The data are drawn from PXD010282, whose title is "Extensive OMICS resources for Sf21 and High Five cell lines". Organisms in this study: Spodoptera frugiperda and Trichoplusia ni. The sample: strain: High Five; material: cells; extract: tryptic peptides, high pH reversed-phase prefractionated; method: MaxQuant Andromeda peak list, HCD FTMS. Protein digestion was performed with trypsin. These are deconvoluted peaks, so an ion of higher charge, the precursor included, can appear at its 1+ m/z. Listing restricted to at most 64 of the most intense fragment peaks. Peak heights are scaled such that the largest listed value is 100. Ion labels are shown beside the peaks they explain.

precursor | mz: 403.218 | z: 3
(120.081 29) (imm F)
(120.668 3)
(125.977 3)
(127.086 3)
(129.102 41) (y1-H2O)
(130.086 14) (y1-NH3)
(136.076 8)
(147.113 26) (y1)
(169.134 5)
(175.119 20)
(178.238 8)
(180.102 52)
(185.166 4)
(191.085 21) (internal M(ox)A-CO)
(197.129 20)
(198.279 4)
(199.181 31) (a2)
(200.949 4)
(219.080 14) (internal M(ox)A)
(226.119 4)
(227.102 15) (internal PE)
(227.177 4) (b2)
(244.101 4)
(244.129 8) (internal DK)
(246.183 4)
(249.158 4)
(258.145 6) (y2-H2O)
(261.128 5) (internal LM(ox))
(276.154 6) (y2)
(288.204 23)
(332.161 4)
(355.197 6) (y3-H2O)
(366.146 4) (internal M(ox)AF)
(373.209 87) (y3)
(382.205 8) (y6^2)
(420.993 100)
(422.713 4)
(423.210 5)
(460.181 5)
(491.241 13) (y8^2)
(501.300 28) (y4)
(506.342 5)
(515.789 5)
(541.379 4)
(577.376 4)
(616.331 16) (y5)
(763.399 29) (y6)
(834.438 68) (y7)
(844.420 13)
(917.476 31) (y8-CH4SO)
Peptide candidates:
* LLM(ox)AFDKPEK (confident, 99%)
Mods: oxidation on M3
Calculated mass: 1206.6318 Da
Matched intensity: 61%
Source protein: Nesprin-1-like isoform X1 (LOC113497210, A0A7E5VVT2)
Residues: 13088-13097
Organism: Trichoplusia ni
Observed mass: 1206.632 Da